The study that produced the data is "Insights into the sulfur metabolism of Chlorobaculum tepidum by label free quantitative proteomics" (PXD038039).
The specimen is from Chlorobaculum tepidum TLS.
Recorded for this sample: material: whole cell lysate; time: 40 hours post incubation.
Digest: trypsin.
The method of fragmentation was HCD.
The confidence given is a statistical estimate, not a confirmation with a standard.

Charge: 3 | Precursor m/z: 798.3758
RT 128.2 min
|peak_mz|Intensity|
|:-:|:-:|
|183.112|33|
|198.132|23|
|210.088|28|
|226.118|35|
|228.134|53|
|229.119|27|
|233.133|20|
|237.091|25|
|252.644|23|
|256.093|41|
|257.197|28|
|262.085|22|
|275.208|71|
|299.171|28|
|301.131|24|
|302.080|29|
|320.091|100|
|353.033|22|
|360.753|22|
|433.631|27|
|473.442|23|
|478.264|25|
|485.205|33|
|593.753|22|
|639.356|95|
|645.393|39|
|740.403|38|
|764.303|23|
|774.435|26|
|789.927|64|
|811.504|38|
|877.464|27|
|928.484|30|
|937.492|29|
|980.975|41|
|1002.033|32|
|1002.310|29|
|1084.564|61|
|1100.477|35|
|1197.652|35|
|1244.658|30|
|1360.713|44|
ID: DGM[Oxidation]IDGQYHYLFYEAALDKK
Conf.: strong, 90%
Chemical formula: C109H157N25O34S
Precursor error: +0.4 ppm
Backbone bonds with an ion: 9 of 19
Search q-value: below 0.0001
Species: Chlorobaculum tepidum
Precursor neutral mass: 2392.106 Da
Residues the ladder does not order: D1-M3, D5-H9, A15-D18
Labelled peaks:
* 256.093 = b3-CH4SO
* 257.197 = y2-H2O
* 275.208 = y2
* 302.080 = b3-H2O
* 320.091 = b3
* 645.393 = y6
* 774.435 = y7
* 937.492 = y8
* 980.975 = y16²⁺
* 1084.564 = y9
* 1197.652 = y10
* 1360.713 = y11